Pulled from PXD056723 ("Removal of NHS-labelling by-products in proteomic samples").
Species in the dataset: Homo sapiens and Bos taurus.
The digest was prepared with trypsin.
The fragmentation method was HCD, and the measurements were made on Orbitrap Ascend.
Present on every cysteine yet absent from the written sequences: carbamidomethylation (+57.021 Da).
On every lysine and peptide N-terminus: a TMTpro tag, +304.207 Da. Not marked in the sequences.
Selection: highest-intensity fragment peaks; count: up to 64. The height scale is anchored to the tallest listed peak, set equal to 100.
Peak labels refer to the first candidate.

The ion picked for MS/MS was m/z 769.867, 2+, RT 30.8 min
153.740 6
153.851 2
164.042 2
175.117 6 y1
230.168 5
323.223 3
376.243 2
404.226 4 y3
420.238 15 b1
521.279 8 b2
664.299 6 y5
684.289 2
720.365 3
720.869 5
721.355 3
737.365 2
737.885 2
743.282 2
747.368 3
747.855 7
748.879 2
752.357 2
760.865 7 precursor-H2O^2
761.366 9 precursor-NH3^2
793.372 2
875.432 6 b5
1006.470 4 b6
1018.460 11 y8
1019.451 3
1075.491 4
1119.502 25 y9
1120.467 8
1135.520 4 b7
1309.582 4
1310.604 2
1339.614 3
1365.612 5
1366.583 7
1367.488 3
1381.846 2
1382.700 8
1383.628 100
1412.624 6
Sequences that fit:
1. DTPQEMEQTR - 0.99
Matched intensity: 33% | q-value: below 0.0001 | Observed mass: 1537.719 Da | Order taken from the database: P3-E5, Q8-T9